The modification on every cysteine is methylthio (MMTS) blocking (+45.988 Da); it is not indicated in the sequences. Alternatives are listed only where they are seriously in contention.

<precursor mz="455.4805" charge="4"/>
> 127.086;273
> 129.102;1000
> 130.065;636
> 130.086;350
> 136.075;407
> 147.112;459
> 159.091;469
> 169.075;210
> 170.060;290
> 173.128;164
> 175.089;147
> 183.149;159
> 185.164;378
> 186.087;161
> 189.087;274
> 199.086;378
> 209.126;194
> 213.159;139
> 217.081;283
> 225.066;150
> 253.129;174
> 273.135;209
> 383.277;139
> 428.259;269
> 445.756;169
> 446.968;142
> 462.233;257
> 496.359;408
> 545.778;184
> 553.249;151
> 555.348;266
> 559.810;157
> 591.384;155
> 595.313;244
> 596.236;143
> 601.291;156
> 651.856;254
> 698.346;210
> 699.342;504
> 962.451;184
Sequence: NWSELVKENEKWEK
Estimated confidence: strong
Alternatives: none
Modified residues: none; Chemical formula: C82H123N21O26; Explained intensity: 33%; Backbone bonds with an ion: 6 of 13; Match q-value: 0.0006; Protein: Multisite-specific tRNA:(cytosine-C(5))-methyltransferase (NCL1, P38205); Residues: 26-39; Protein's organism: Saccharomyces cerevisiae; Observed mass: 1817.893 Da; Stretches of unproven order: N1-E4, E8-K11, W12-E13
Peaks accounted for:
> 127.086;273 (?)
> 129.102;1000 (y1-H2O)
> 130.065;636 (?)
> 130.086;350 (y1-NH3)
> 136.075;407 (?)
> 147.112;459 (y1)
> 159.091;469 (Imm-W)
> 169.075;210 (?)
> 170.060;290 (?)
> 173.128;164 (?)
> 175.089;147 (?)
> 183.149;159 (?)
> 185.164;378 (?)
> 186.087;161 (?)
> 189.087;274 (?)
> 199.086;378 (?)
> 209.126;194 (?)
> 213.159;139 (?)
> 217.081;283 (?)
> 225.066;150 (?)
> 253.129;174 (?)
> 273.135;209 (a2)
> 383.277;139 (?)
> 428.259;269 (?)
> 445.756;169 (?)
> 446.968;142 (?)
> 462.233;257 (y3)
> 496.359;408 (?)
> 545.778;184 (y8^2)
> 553.249;151 (?)
> 555.348;266 (?)
> 559.810;157 (?)
> 591.384;155 (?)
> 595.313;244 (y9^2)
> 596.236;143 (?)
> 601.291;156 (?)
> 651.856;254 (y10^2)
> 698.346;210 (?)
> 699.342;504 (?)
> 962.451;184 (y7)

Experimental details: Species sampled: Saccharomyces cerevisiae. Sample conditions: material: whole cell lysate, affinity pulldown eluate; medium: YPD; time: mid-exponential phase. Proteins were subjected to digestion with trypsin. MS instrument: Q Exactive.